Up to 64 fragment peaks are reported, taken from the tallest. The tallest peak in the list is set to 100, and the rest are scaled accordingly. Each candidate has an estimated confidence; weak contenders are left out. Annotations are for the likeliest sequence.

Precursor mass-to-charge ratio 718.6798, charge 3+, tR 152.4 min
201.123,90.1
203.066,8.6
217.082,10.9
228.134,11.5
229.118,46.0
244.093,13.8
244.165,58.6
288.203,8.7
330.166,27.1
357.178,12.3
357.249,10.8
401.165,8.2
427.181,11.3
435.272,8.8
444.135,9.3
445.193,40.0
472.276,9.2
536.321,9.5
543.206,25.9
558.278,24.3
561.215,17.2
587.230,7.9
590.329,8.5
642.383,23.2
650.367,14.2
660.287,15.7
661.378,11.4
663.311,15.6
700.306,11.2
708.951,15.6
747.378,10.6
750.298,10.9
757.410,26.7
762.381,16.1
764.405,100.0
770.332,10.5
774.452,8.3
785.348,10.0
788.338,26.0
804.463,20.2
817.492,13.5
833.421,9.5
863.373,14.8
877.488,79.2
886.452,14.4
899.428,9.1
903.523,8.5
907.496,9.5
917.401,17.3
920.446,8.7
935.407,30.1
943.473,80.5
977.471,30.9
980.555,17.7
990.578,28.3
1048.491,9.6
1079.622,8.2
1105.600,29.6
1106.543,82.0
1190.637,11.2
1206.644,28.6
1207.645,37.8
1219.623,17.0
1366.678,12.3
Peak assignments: 244.165: y2 +PK | 357.249: y3 +I | 472.276: y4 +D | 642.383: y6 +GL | 757.410: y7 +D | 886.452: y8 +E | 943.473: y9 +G | 1106.543: y10 +Y | 1219.623: y11 +L | 1366.678: y12 +F | 203.066: b2 +DS | 561.215: b6 | 660.287: b7 +V | 788.338: b8 +Q | 935.407: b9 +F | 1048.491: b10 +L | 444.135: b5-H2O | 543.206: b6-H2O | 770.332: b8-H2O | 917.401: b9-H2O | 401.165: internal DGLD
Peptide: DSDGSVVQFLYGEDGLDIPK 99%
Formula: C95H144N22O35 | Calculated monoisotopic mass: 2153.0164 Da | Bonds covered: 13 of 19 | Protein match: DNA-directed RNA polymerase I subunit RPA1 (POLR1A, O95602) | Protein positions: 1009-1028 | Precursor neutral mass: 2153.018 Da | Order not fixed by the main ion series: D1-S2, D3-V6, G15-L16, P19-K20
Probable co-eluting peptide: DITDLINNTFIR (2+, m/z 717.88): 229.118: b2 | 288.203: y2 | 330.166: b3 | 435.272: y3 | 445.193: b4 | 536.321: y4 | 558.278: b5 | 764.405: y6 | 877.488: y7 | 990.578: y8 | 1105.600: y9 | 1206.644: y10

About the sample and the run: Species of origin: Homo sapiens. Conditions of this sample: run type: fraction series; material: cell lysate tryptic digest; method: 2D SCX-RP UHPLC-MS/MS, long gradients; fraction: SCX 10 mM salt step. Enzymatic digestion was performed using trypsin. Ion dissociation was performed by HCD.